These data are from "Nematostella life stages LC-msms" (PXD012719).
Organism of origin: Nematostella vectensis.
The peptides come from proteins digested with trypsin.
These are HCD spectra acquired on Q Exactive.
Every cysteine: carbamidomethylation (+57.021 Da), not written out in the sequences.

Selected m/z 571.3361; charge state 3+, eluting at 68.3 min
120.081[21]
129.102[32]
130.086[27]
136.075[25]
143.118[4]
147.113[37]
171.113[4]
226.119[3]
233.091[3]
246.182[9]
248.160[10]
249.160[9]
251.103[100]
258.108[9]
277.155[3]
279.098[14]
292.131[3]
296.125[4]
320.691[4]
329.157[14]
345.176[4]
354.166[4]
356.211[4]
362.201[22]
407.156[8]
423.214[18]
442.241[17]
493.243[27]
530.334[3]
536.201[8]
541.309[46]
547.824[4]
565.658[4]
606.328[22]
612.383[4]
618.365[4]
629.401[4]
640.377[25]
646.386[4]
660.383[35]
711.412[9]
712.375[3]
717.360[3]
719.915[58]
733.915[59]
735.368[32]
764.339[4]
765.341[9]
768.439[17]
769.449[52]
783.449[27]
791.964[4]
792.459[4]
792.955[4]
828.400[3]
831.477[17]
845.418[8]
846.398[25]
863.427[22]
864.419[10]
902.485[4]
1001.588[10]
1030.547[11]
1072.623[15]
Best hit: RGDIVVAGIGRPQFVK - confident
Modifications: none
Theoretical neutral mass: 1710.9893 Da
Error: -1.7 ppm
Backbone bonds with an ion: 11 of 15
Protein: C-1-tetrahydrofolate synthase, cytoplasmic (NEMVEDRAFT_v1g158170, A7RG51)
Protein positions: 209-224
Taxon: Nematostella vectensis
Precursor neutral mass: 1710.986 Da
Fragment matches:
| m/z | ion |
|---|---|
| 733.92 | b14++ |
| 769.45 | y15-H2O++ |
| 541.31 | b5+ |
| 147.11 | y1+ |
| 660.38 | b13++ |
| 129.10 | y1-H2O+ |
| 130.09 | y1-NH3+ |
| 783.45 | b15++ |
| 640.38 | b6+ |
| 120.08 | Imm-F |
| 768.44 | b8+ |
| 442.24 | b4+ |
| 831.48 | y7+ |
| 1072.62 | y10+ |
| 329.16 | b3+ |
| 1001.59 | y9+ |
| 711.41 | b7+ |
| 246.18 | y2+ |
| 547.82 | b11++ |
| 171.11 | internal VA |
| 143.12 | internal VA-CO |
| 618.37 | y5+ |
| 565.66 | prec-NH3+++ |
| 320.69 | b6++ |
| 612.38 | a6+ |
| 356.21 | b7++ |
| 226.12 | internal PQ |